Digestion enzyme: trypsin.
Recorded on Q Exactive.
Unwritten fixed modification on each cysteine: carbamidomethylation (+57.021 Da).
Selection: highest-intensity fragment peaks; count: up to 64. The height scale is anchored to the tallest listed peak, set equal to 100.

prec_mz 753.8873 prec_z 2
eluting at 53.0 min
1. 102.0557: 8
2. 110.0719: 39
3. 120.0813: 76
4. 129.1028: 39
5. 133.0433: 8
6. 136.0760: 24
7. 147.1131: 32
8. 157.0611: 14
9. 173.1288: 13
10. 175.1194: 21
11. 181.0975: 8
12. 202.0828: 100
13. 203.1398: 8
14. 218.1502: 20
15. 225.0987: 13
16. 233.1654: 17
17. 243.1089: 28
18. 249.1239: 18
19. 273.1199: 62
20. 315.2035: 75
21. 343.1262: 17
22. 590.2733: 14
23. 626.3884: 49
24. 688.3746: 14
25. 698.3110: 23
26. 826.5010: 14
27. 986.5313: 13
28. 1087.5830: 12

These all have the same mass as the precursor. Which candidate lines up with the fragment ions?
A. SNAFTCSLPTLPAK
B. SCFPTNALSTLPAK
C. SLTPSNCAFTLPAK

Answer: A (SNAFTCSLPTLPAK). Number of matched b and y ions: 9 for A, 3 for B and 3 for C.

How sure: 99%
Peak annotations:
  120.0813 imm F
  129.1028 y1-H2O
  133.0433 imm C(cam)
  147.1131 y1
  202.0828 b2
  218.1502 y2
  249.1239 int(FT)
  273.1199 b3
  315.2035 y3
  626.3884 y6
  826.5010 y8
  986.5313 y9
  1087.5830 y10